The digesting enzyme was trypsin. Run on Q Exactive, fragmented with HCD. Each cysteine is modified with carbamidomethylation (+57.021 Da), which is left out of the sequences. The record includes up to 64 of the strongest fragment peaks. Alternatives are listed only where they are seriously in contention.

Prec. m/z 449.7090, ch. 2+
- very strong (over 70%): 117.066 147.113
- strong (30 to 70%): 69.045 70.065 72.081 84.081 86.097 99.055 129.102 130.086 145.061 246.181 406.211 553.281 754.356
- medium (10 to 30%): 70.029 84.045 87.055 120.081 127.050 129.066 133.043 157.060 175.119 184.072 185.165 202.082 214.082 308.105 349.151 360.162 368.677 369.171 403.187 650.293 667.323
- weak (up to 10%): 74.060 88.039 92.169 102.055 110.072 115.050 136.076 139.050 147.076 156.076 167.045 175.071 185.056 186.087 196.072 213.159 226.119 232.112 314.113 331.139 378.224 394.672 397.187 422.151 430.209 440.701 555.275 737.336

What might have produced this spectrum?
GSSNFCVK (near certain, 99%)

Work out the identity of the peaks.
mz,ion
147.113,y1
246.181,y2
406.211,y3
553.281,y4
667.323,y5
754.356,y6
145.061,b2
129.102,y1-H2O
130.086,y1-NH3
650.293,y5-NH3
368.677,y6-H2O^2+
369.171,y6-NH3^2+
127.050,b2-H2O
214.082,b3-H2O
117.066,a2
440.701,prec-H2O^2+
147.076,int(SS-CO)
157.060,int(SS-H2O)
175.071,int(SS)
184.072,int(SN-H2O)
202.082,int(SN)
308.105,int(FC)
331.139,int(SNF-H2O)
349.151,int(SNF)
422.151,int(NFC)
72.081,immonium V
84.081,immonium K-NH3
87.055,immonium N
120.081,immonium F
133.043,immonium C(cam)

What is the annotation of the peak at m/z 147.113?
m/z 147.113 is assigned as y1, that is, the last residue (K), charge 1+.